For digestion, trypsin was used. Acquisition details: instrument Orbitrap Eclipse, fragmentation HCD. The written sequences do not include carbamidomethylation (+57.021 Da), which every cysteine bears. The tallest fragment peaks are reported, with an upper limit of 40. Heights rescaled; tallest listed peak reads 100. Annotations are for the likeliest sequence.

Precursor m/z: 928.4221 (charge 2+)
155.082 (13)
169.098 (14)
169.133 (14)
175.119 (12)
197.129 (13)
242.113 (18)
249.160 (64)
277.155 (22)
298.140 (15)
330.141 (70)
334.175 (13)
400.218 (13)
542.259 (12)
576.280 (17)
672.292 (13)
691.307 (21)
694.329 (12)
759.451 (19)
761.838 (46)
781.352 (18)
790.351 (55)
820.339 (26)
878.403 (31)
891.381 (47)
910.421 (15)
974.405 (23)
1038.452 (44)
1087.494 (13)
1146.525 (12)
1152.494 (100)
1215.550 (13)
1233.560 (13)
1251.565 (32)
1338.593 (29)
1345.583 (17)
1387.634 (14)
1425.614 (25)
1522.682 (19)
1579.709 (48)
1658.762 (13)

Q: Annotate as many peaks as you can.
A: 330.141 y3 +HSS; 576.280 y5 +FV; 691.307 y6 +D; 820.339 y7 +E; 891.381 y8 +A; 1038.452 y9 +F; 1152.494 y10 +N; 1251.565 y11 +V; 1338.593 y12 +S; 1425.614 y13 +S; 1522.682 y14 +P; 761.838 y14^2; 1579.709 y15 +G; 790.351 y15^2; 277.155 b2 +LY; 334.175 b3 +G; 1233.560 y11-H2O; 781.352 y15-H2O^2; 249.160 a2; 155.082 int. GP; 242.113 int. GPS

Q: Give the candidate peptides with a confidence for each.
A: LYGPSSVNFAEDFVHSS (prob. 99%)

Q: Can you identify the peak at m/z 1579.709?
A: m/z 1579.709 is assigned as y15, that is, the last 15 residues (GPSSVNFAEDFVHSS), charge 1+.

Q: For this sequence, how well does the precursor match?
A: The error is -6.9 ppm relative to the theoretical m/z of 928.4285.